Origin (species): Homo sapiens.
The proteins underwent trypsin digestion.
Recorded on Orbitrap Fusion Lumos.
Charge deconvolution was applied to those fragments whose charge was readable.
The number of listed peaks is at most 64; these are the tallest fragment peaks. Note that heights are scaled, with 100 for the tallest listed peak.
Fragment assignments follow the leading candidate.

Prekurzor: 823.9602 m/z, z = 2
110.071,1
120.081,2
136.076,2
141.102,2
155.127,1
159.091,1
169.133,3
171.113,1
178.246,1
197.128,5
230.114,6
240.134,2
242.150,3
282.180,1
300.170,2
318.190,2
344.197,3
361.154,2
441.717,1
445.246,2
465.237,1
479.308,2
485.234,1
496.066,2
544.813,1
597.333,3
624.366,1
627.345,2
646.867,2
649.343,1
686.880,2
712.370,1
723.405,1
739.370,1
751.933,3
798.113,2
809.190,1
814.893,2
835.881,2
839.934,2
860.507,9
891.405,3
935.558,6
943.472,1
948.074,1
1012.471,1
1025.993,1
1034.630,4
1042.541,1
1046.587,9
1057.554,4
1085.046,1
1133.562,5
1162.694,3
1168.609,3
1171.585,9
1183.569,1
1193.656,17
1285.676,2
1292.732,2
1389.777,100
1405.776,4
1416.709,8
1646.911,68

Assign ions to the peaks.
155.127 y1 +K[Label:13C(6)15N(2)]; 479.308 y4 +PNL; 860.507 y7 +SQR[Label:13C(6)15N(4)]; 1046.587 y8 +W; 1193.656 y9 +F; 597.333 y9++; 1292.732 y10 +V; 646.867 y10++; 1389.777 y11 +P; 751.933 y12++ +I; 1168.609 b10; 686.880 y11-NH3++; 240.134 b3-H2O; 1646.911 p; 169.133 internal PV-CO; 197.128 internal PV; 344.197 internal PVF; 120.081 imm F; 159.091 imm W

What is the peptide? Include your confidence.
GSIPVFWSQR[Label:13C(6)15N(4)]PNLK[Label:13C(6)15N(2)]
Confidence: almost certain, 99%

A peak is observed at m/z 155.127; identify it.
The ion y1 gives the peak at m/z 155.127; it corresponds to the last residue (K), charge 1+.

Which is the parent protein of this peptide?
Phosphatidylinositol-3-phosphatase SAC1 (SACM1L, Q9NTJ5), residues 258 to 271.

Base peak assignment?
The identity of the m/z 1389.777 peak is y11: the last 11 residues (PVFWSQRPNLK), charge 1+.